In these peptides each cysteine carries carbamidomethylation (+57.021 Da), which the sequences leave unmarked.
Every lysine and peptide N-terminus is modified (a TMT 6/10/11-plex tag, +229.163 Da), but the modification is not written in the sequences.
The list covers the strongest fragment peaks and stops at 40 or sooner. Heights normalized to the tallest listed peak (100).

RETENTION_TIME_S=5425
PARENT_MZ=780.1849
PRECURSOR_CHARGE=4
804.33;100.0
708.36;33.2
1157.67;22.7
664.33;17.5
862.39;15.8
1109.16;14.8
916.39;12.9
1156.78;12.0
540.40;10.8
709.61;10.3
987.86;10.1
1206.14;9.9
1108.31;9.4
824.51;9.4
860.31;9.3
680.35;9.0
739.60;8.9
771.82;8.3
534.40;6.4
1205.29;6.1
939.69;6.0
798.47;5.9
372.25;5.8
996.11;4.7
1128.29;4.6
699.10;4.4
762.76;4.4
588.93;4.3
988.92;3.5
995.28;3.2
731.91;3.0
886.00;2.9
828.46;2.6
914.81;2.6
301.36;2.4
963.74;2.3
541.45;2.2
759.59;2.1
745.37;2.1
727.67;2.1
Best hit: AAPAPAPPPEPERPKEVEFDASK (firm)
Modified residues: only the fixed ones | Formula: C133[13C]12H228N31[15N]3O41 | Mass error: -0.3 ppm | Cleavages seen: 9 of 22 | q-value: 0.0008 | Source protein: Myosin light chain 3 (MYL3, P08590) | Location: 19-41 | Species: Homo sapiens | Precursor neutral mass: 3116.710 Da | Residues whose order the peaks leave open: P3-A4, P5-A6, P9-E10, P11-E12, R13-D20, A21-K23
Interpreted peaks: b(14)^2 or y(17)^3 804.33 | b(6) 708.36 | y(13)^3 664.33 | b(20)^3 862.39 | y(21)^3 916.39 | b(4) 540.40 | y(17)^2 1206.14 | y(19)^3 860.31 | a(6) 680.35 | y(15)^3 739.60 | y(16)^3 771.82 | y(3) 534.40 | b(2) 372.25 | y(11)^3 588.93 | b(1) 301.36 | b(4) 13C 541.45

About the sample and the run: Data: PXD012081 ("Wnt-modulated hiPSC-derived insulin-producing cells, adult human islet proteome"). The sample under study is from Homo sapiens. Sample details: run type: fraction series; material: hiPSC-derived pancreatic endocrine cells and adult pancreatic islets (mixed in TMT pool); extract: basic pH reversed-phase peptide fraction. The sample was digested using trypsin. The spectra come from Orbitrap Fusion, and fragmentation was by CID. The fragment scans are low resolution (about ±0.5 m/z).